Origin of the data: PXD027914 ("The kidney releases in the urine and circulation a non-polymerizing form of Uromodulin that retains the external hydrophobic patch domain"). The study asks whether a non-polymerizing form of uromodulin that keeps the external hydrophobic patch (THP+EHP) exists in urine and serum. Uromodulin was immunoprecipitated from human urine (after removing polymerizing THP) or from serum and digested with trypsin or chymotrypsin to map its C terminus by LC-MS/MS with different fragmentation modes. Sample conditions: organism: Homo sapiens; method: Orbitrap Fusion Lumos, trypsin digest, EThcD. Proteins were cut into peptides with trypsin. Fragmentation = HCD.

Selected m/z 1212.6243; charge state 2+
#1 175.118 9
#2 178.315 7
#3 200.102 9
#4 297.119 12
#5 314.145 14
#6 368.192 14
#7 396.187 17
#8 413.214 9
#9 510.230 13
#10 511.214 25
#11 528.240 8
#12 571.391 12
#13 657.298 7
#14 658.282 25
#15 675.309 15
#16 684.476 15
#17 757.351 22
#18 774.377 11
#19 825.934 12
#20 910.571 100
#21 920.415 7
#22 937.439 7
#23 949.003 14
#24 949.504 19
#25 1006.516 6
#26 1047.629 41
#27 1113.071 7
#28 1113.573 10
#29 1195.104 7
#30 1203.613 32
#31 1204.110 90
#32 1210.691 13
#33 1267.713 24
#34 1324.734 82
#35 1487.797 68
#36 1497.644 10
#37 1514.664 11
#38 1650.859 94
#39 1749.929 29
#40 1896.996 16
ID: QANVDFVYYGGYHPELGLILR
ID confidence: 75%
Not ruled out: QANVDFVYYGGYHPELGLLLR (confidence 25%)
The I/L forms fit the peaks equally well.
Precursor neutral mass: 2423.234 Da
What each peak is, assuming the first: y1 175.12, b2 200.10, b3-NH3 297.12, b3 314.15, b4-NH3 396.19, b4 413.21, b5-H2O 510.23, b5-NH3 511.21, b5 528.24, y5 571.39, b6-H2O 657.30, b6-NH3 658.28, b6 675.31, y6 684.48, b7-NH3 757.35, b7 774.38, y14++ 825.93, y8 910.57, b8-NH3 920.42, b8 937.44, y16++ 949.00, y16++ iso1 949.50, y17++ 1006.52, y9 1047.63, y19++ 1113.07, y19++ iso1 1113.57, parent-H2O++ 1203.61, parent-NH3++ 1204.11, y10 1210.69, y11 1267.71, y12 1324.73, y13 1487.80, b13-NH3 1497.64, b13 1514.66, y14 1650.86, y15 1749.93, y16 1897.00